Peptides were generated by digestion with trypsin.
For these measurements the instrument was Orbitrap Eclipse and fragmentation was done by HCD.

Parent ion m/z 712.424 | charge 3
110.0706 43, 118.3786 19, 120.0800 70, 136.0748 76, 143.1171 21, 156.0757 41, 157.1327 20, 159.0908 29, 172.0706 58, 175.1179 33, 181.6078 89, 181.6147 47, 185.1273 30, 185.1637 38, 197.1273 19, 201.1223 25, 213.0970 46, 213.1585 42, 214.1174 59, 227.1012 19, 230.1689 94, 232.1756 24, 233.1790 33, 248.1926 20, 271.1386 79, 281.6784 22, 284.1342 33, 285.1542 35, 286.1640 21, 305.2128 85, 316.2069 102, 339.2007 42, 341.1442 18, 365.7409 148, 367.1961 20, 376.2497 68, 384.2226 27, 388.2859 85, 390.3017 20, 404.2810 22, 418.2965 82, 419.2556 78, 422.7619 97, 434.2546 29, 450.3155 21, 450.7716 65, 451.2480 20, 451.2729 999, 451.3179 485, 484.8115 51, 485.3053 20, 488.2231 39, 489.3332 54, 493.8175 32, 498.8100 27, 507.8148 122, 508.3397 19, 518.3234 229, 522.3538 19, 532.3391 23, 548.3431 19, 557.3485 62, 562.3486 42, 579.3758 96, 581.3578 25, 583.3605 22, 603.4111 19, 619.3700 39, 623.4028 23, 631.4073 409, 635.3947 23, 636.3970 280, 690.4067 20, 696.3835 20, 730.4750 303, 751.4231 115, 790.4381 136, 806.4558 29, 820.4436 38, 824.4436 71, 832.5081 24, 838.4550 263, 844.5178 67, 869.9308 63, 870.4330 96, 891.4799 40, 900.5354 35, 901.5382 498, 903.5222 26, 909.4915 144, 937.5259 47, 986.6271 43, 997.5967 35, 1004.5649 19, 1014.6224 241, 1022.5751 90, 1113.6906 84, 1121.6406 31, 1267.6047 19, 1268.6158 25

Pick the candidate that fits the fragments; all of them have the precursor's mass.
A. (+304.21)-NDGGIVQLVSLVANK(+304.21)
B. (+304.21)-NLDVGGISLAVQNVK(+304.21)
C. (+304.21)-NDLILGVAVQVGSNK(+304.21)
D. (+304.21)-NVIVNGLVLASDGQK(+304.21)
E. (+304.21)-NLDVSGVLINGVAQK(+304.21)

Best fit: D
Matched b and y ions: 3 for A, 3 for B, 2 for C, 16 for D and 5 for E.

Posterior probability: 99%
Identified fragments: b6 = 901.5382; y1 = 451.3179; b3 = 631.4073; b4 = 730.4750; y3 = 636.3970; y5 = 838.4550; b7 = 1014.6224; b2 = 518.3234; y6 = 909.4915; y4 = 751.4231; y2 = 579.3758; y7 = 1022.5751; intact tag = 305.2128; b8 = 1113.6906; internal VNG = 271.1386; b1 = 419.2556; b5 = 844.5178; internal VN = 214.1174; internal NG = 172.0706; a7 = 986.6271; internal VI = 213.1585; y2-NH3 = 562.3486; y6-H2O = 891.4799; y3-NH3 = 619.3700; y5-H2O = 820.4436; internal VI-CO = 185.1637; b7-NH3 = 997.5967; internal NGL = 285.1542; y8 = 1121.6406; internal LA = 185.1273; internal IVNG = 384.2226; y2-NH3^2+ = 281.6784; internal LA-CO = 157.1327; y7-H2O = 1004.5649; a3 = 603.4111